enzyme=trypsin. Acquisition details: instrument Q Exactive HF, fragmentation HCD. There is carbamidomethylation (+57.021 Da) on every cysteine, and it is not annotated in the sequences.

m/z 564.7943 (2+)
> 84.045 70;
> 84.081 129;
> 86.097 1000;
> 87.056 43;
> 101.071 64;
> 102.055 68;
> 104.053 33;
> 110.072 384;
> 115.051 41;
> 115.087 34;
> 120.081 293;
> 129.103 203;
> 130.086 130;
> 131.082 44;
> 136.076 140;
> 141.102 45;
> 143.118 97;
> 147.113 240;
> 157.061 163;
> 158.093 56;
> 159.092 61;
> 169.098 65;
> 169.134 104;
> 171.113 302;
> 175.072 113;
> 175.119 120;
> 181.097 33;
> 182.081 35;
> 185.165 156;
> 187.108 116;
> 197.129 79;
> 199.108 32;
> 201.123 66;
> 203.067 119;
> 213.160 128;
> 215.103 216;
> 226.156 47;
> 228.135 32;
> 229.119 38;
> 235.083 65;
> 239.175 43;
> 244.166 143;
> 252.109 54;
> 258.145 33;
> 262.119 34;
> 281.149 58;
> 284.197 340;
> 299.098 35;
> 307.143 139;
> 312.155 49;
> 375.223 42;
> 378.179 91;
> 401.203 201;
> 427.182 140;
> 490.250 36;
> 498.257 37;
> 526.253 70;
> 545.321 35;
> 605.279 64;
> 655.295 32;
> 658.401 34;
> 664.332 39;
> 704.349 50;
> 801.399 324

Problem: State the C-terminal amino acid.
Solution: Lysine [K].

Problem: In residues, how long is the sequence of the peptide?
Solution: A total of 10 residues.

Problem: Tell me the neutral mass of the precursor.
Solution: 1127.574 Da, where the mass equals 2 times (m/z − 1.00728).

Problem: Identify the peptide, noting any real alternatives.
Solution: VDIPVDDVEK
P(correct): 0.99

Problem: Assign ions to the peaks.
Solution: 84.05 is E-H2O immonium; 84.08 is K-NH3 immonium; 86.10 is L/I immonium; 102.06 is E immonium; 129.10 is y1-H2O+; 130.09 is y1-NH3+; 147.11 is y1+; 187.11 is a2+; 215.10 is b2+; 258.15 is y2-H2O+; 312.16 is PVD internal; 375.22 is y3+; 401.20 is y7++; 427.18 is PVDD internal; 490.25 is y4+; 526.25 is PVDDV internal; 605.28 is y5+; 655.30 is PVDDVE internal; 704.35 is y6+; 801.40 is y7+

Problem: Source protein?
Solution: NRAMP-like transporter smf-1 (smf-1, Q21434, Caenorhabditis elegans), residues 40 to 49.

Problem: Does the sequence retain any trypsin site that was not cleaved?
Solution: No, none.

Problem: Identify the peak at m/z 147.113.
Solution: The ion y1+ gives the peak at m/z 147.113; it corresponds to the last residue (K), charge 1+.